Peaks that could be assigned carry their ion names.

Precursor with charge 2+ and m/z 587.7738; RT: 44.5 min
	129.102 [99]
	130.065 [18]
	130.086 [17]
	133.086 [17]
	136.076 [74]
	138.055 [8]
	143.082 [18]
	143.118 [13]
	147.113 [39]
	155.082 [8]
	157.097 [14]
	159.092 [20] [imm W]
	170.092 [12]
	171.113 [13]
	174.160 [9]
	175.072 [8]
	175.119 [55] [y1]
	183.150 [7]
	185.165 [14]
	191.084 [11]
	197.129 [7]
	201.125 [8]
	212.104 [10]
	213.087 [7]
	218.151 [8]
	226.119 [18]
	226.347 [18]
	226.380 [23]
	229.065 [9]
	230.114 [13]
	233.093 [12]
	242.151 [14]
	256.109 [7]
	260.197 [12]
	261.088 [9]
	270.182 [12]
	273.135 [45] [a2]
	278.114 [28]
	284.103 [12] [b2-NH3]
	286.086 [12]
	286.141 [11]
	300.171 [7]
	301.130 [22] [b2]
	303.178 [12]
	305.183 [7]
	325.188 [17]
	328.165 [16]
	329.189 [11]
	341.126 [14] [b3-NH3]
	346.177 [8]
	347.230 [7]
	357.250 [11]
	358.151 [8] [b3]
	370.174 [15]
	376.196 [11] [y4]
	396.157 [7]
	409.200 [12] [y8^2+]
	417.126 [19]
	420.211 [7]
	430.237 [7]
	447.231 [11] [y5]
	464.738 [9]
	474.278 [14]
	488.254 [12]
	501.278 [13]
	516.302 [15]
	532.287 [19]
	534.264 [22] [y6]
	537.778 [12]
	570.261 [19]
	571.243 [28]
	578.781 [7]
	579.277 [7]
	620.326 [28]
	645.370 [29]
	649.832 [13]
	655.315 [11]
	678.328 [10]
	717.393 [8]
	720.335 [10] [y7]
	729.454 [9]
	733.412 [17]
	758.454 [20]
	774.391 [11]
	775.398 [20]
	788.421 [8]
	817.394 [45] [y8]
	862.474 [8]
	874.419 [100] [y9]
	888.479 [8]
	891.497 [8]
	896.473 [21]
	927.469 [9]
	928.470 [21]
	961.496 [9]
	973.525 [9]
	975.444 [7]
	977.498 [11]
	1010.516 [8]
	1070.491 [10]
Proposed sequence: NWGPWSAGGSR
Confidence in the match: almost certain, 99%
PTMs: none | Calculated monoisotopic mass: 1173.5316 Da | Precursor error: +1.3 ppm | Share of listed intensity explained: 24% | Bond coverage: 7 of 10 | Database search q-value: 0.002 | Observed mass: 1173.533 Da | Stretches of unproven order: N1-W2, G8-S10

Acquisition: Biological source: Homo sapiens. The study tests whether a molecular glue-based PROTAC (CV2a), linking a 14-3-3/ERα stabilizer to a VHL ligand, stabilizes the 14-3-3/ERα complex in cells. MCF7 cells were treated with vehicle (DMSO) or 10 µM CV2a for 6 or 24 h, and endogenous 14-3-3 was immunoprecipitated and its interactors were profiled by label-free LC-MS/MS. Conditions of this sample: strain: MCF7; material: cells; extract: pan-14-3-3 immunoprecipitation. For digestion, trypsin was used. Fragmentation by HCD; spectra measured on Orbitrap Exploris 480.